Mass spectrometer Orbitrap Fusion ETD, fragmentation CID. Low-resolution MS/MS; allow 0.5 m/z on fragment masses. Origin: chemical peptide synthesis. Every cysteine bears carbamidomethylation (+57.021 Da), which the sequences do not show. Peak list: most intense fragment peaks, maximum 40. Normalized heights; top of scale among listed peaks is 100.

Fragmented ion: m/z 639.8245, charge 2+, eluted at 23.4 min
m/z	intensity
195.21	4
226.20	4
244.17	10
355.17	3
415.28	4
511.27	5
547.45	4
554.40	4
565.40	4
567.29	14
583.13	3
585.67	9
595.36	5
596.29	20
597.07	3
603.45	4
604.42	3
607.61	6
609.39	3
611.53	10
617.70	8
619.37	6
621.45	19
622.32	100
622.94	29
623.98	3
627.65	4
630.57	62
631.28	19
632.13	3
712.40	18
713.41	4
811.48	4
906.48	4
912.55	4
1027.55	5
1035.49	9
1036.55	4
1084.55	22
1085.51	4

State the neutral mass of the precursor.
Using (m/z − 1.00728) × 2, the mass is 1277.634 Da.

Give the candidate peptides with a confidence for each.
1) GHGDTVPLEEPK, probability 99%

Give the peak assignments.
  195.21 b2
  226.20 y2-H2O
  244.17 y2
  355.17 y3-H2O
  567.29 b6
  611.53 y11++
  630.57 precursor-H2O++
  712.40 y6
  713.41 y6 isotope
  811.48 y7
  906.48 b9
  912.55 y8
  1027.55 y9
  1035.49 b10
  1036.55 b10 isotope
  1084.55 y10
  1085.51 y10 isotope

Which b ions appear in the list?
b2, b6, b9 and b10.

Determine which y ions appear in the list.
y2, y6, y7, y8, y9, y10 and y11.

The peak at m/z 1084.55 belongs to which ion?
The signal at m/z 1084.55 corresponds to y10, namely the last 10 residues (GDTVPLEEPK), charge 1+.